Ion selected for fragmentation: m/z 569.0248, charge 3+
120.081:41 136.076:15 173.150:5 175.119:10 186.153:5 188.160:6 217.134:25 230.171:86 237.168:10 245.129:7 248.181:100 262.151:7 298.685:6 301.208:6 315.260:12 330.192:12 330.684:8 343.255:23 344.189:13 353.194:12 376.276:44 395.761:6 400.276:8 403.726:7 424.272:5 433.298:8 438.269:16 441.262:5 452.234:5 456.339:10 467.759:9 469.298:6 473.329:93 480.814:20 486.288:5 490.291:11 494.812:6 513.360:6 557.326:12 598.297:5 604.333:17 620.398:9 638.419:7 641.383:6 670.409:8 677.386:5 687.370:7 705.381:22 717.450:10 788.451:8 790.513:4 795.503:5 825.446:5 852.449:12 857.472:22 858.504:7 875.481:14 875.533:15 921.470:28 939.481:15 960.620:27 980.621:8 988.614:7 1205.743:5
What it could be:
* [+229.1629]-RVIGYGLPFPK[+229.1629] (prob. 0.98)
Mods: a TMT 6/10/11-plex tag on the N-terminus and a TMT 6/10/11-plex tag on K11
Formula: C77[13C]8H135N17[15N]2O17
Calculated mass: 1704.0492 Da
Precursor error: +1.9 ppm
Backbone bonds with an ion: 5 of 10
Explained peaks: 473.329 [y2], 230.171 [cleaved tag], 376.276 [y1], 120.081 [F immonium], 960.620 [a7], 438.269 [b6 2+], 875.533 [b6], 136.076 [Y immonium], 237.168 [y2 2+], 717.450 [y4], 620.398 [y3], 988.614 [b7], 858.504 [b6-NH3], 638.419 [b4-NH3], 494.812 [b7 2+]

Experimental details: Sample: Mus musculus. Sample details: material: spinal cord, Triton X-100 insoluble fraction; extract: 0.5% Triton X-100 insoluble fraction. The sample was digested using trypsin. The data come from Orbitrap Fusion Lumos.